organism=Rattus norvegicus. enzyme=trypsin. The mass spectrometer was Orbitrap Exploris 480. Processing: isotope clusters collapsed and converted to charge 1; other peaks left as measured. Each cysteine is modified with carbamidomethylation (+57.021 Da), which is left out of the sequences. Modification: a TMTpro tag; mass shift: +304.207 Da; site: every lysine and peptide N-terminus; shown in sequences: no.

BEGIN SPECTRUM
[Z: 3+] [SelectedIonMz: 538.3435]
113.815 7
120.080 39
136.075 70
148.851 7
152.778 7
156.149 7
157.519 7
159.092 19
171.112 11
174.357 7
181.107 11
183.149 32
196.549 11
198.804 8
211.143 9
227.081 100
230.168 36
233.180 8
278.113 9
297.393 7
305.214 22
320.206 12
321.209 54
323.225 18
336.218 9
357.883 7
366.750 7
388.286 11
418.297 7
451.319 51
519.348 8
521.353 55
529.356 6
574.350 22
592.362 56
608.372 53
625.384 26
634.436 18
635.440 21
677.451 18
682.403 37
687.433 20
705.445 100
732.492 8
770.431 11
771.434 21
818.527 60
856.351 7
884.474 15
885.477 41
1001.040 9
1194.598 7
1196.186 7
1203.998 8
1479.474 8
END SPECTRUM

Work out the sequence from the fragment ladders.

Precursor: m/z 538.3435; charge: 3+; neutral mass: 1612.009 Da.

y ladder (C-terminus first), start = water + proton (19.018):
y1 451.319: +432.301 = K(+304.21)
y3 625.384: +174.065 = tentatively S + S
y4 682.403: +57.019 = G
Beyond the last y ion, up to the whole peptide (MH+): 930.61 = residues left unassigned

b ladder, read from the N-terminal end, beginning with a proton (1.007):
b1 418.297: +417.290 = L/I with the terminal +304.21
b3 592.362: +174.065 = tentatively S + S
b4 705.445: +113.083 = L/I
b5 818.527: +113.082 = L/I

Between the cleavages of b 818.527 and y 682.403, by the precursor mass: 113.09 = L/I

These singly charged ions give only part of the sequence: L[174.065]LLLG[174.065]K. Any L could be I.

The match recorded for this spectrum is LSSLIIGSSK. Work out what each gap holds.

174.065: SS, 174.064 by calculation
174.065: SS, 174.064 by calculation
The peptide's calculated mass is 1612.006 Da.

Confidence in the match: near certain
Identified fragments:
451.319	y1+
625.384	y3+
682.403	y4+
418.297	b1+
592.362	b3+
705.445	b4+
818.527	b5+
574.350	b3-H2O+
687.433	b4-H2O+
677.451	a4+
305.214	intact tag